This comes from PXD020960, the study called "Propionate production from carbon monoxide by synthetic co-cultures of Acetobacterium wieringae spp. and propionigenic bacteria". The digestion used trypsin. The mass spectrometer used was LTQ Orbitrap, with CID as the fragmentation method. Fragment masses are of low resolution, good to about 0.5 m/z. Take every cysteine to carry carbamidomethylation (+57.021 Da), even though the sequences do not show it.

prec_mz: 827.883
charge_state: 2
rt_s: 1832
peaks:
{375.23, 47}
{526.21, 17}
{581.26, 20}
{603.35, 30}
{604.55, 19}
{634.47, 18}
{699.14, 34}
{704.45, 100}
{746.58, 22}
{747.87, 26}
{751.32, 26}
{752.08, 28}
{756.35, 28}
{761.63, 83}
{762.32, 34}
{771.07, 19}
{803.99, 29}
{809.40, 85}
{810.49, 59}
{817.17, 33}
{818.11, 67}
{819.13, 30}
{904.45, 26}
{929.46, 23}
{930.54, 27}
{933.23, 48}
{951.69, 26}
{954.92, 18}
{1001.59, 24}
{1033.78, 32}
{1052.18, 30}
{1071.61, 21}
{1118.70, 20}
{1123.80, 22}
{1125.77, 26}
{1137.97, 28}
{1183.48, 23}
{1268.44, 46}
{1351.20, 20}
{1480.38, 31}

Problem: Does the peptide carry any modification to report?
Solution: No, there is none to report.

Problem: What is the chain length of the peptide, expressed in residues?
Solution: It has 14 residues.

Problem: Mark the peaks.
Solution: 375.23 y3 +AER; 603.35 y5 +NN; 704.45 y6 +T; 817.17 y7 +L; 904.45 y8 +S; 1033.78 y9 +E; 751.32 b6; 951.69 b8 +SL

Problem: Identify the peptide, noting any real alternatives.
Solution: SYEELESLTNNAER [99%]

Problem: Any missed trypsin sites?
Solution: No missed sites.

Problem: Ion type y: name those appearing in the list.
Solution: y3, y5, y6, y7, y8 and y9.

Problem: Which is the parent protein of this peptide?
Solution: Serine--tRNA ligase (serS, A0A1F2PEJ6, Acetobacterium wieringae), residues 293 to 306.